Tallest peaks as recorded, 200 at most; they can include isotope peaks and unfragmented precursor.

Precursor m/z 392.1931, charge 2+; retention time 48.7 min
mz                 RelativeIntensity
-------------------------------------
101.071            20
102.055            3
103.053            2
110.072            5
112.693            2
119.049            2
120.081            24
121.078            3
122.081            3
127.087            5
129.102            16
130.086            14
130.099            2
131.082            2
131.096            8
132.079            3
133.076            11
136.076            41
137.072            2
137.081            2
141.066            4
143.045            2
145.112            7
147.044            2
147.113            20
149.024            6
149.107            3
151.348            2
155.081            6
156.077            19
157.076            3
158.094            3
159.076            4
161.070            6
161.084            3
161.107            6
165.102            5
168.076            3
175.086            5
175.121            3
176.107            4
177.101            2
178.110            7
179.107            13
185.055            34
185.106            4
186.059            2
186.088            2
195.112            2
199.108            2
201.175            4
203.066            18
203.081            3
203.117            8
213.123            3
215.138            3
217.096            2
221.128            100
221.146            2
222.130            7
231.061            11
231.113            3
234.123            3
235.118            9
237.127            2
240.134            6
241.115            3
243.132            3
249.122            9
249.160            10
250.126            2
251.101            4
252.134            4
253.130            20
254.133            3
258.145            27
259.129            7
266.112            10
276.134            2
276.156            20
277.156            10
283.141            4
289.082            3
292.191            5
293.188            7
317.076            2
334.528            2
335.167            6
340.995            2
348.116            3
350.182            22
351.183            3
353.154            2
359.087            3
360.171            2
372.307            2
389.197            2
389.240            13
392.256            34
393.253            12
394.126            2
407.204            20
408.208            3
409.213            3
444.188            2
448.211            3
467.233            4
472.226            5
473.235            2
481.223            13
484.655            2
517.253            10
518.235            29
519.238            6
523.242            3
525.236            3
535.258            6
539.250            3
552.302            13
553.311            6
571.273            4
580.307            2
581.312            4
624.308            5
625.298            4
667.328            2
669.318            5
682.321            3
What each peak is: Q immonium (101.07), H immonium (110.07), F immonium (120.08), y1 (156.08), a2 (221.13), a2 isotope (222.13), b2-H2O (231.11), y2-H2O (235.12), b2 (249.12), b2 isotope (250.13), int(GPP) (252.13), y2 (253.13), y2 isotope (254.13), int(QGP) (283.14), y3 (350.18), y3 isotope (351.18), y4 (407.20), y4 isotope (408.21), y5-NH3 (518.24), y5-NH3 isotope (519.24), y5 (535.26), y6 (682.32)
Hits:
* TFQGPPH (99%)
Modifications: none | Theoretical neutral mass: 782.3711 Da | Mass error: +0.6 ppm | Cleavages seen: 6 of 6 | Stretches of unproven order: none

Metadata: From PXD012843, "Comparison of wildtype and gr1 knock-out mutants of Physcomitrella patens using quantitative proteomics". The sample is from Physcomitrium patens. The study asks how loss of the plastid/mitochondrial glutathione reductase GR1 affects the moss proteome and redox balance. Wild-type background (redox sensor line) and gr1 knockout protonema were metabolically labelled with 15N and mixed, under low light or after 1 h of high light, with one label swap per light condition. Sample details: material: protonema; treatment: low light; mixed genotypes: wild type background (plastid roGFP2 sensor line) and gr1 knockout. Proteins were proteolysed with trypsin. Measured on Q Exactive (HCD).